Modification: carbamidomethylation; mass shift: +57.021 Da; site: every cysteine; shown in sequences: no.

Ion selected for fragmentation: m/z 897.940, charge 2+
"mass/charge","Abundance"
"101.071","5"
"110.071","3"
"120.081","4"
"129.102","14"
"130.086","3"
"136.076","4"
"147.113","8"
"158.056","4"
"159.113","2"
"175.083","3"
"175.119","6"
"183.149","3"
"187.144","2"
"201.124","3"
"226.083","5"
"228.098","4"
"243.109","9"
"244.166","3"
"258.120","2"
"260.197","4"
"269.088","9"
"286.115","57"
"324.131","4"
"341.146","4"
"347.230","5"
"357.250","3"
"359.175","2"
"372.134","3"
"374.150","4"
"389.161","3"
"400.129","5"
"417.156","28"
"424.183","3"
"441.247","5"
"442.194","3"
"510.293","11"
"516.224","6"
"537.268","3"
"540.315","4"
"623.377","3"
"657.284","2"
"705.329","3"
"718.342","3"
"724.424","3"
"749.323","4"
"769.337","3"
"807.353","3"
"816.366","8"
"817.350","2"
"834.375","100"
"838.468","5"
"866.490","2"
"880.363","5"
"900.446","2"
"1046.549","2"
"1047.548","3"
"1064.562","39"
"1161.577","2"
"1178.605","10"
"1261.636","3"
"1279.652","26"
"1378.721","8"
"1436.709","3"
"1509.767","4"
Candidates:
1) [Acetyl]-N[Deamidated]QMVTNPENTIYSIK	0.60
2) [Acetyl]-NQ[Deamidated]MVTNPENTIYSIK	0.30
What each peak is for the leading candidate: 1064.562 y9, 1279.652 y11, 129.102 y1-H2O, 510.293 y4, 1178.605 y10, 1378.721 y12, 147.113 y1, 347.230 y3, 838.468 y7, 101.071 immonium Q, 260.197 y2, 136.076 immonium Y, 341.146 int(NPE), 1509.767 y13, 442.194 int(TNPE), 130.086 y1-NH3, 718.342 int(PENTIY), 724.424 y6, 623.377 y5, 1261.636 y11-H2O, 1161.577 y10-NH3, 359.175 int(QMV), 1046.549 y9-H2O

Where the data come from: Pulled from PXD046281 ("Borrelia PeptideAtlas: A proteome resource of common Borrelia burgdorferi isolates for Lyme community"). Sample: Borreliella burgdorferi. Sample details: run type: fraction series; strain: B31-5A4; extract: total proteome, high pH reversed-phase fractionation; fraction: fraction 1.